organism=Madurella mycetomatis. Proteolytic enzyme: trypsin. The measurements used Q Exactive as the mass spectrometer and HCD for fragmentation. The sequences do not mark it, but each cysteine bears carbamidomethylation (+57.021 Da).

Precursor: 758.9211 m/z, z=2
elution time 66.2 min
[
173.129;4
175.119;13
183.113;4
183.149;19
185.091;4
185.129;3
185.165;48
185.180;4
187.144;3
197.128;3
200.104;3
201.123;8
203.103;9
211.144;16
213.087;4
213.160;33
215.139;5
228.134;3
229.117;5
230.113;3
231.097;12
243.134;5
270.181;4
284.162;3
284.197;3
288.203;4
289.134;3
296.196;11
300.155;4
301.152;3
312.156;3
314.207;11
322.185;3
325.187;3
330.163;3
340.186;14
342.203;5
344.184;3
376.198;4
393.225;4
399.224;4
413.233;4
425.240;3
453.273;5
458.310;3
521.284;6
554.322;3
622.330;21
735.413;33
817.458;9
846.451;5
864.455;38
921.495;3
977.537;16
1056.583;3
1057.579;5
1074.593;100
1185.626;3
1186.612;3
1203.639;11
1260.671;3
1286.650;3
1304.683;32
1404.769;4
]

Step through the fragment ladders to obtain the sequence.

The precursor appears at m/z 758.9211 with charge 2+; its neutral mass is 1515.828 Da.

y series (read from the C-terminus; start 19.018, water plus a proton):
y1 175.119: +156.101 = R
y2 322.185: +147.066 = F
y3 393.225: +71.040 = A
y4 521.284: +128.059 = Q
y5 622.330: +101.046 = T
y6 735.413: +113.083 = L/I
y7 864.455: +129.042 = E
y8 977.537: +113.082 = L/I
y9 1074.593: +97.056 = P
y10 1203.639: +129.046 = E
y11 1304.683: +101.044 = T
Gap between the last y ion and the whole peptide (MH+): 212.15 = a gap that could be L/I + V

The b ladder begins at 1.007 (a proton) and is read from the N-terminus:
b2 213.160: +212.153 = a gap that could be L/I + V
b3 314.207: +101.047 = T

Result: [212.153 Da]TEPLELTQAFR, incomplete where a mass is shown. Any L could be I.

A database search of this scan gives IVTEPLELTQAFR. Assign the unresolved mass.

Gap 212.153 -> IV (212.152)
Its calculated mass is 1515.830 Da, and the precursor gives 1515.828.

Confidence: very high, 99%
Peaks accounted for: 175.119: y1, 322.185: y2, 393.225: y3, 521.284: y4, 622.330: y5, 735.413: y6, 864.455: y7, 977.537: y8, 1074.593: y9, 1203.639: y10, 1304.683: y11, 213.160: b2, 314.207: b3, 376.198: y3-NH3, 846.451: y7-H2O, 1056.583: y9-H2O, 1185.626: y10-H2O, 1186.612: y10-NH3, 296.196: b3-H2O, 425.240: b4-H2O, 185.165: a2, 173.129: internal VT-CO, 183.113: internal VT-H2O, 183.149: internal PL-CO, 187.144: internal LT-CO, 197.128: internal LT-H2O, 200.104: internal QA, 201.123: internal VT, 203.103: internal TE-CO, 211.144: internal PL, 213.087: internal TE-H2O, 215.139: internal LT, 230.113: internal TQ, 231.097: internal TE, 243.134: internal LE, 301.152: internal TQA, 312.156: internal VTE-H2O, 330.163: internal VTE, 340.186: internal EPL, 344.184: internal ELT, 453.273: internal PLEL, 554.322: internal PLELT